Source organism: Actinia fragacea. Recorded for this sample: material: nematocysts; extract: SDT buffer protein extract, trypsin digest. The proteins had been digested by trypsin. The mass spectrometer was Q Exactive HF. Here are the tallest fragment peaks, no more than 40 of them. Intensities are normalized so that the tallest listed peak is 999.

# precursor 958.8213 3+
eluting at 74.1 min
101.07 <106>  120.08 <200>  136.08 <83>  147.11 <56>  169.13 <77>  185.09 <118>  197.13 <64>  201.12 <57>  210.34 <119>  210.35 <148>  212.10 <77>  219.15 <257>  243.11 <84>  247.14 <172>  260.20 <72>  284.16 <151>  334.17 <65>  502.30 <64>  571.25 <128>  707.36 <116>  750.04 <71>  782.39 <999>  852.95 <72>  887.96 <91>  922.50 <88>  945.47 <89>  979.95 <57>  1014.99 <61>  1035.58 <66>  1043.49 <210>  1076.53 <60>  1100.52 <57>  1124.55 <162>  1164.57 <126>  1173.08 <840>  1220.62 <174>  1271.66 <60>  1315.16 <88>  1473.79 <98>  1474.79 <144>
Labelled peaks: 147.11 y1 +K, 260.20 y2 +L, 887.96 y15^2, 945.47 y16^2 +D, 1124.55 y19^2 +PNF, 1173.08 y20^2 +P, 247.14 b2 +FV, 334.17 b3 +S, 1100.52 b10, 1164.57 y20-NH3^2, 219.15 a2, 284.16 int VSP, 571.25 int PPNFD, 101.07 imm(Q), 120.08 imm(F), 136.08 imm(Y)
Match: FVSPVPPNFDAPANYNREPFNLQLK
Probability: 0.90
Other candidates: none
Mods: none
Formula: C134H196N34O37
Precursor error: -2.8 ppm
Explained intensity: 46%
Cleavages seen: 8 of 24
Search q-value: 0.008
Protein: Eukaryotic translation initiation factor 3 subunit L (LOC116289551, A0A6P8H9Y3)
Protein positions: 382-406
Stretches of unproven order: F1-V2, P4-V5, P7-F9, A11-Q23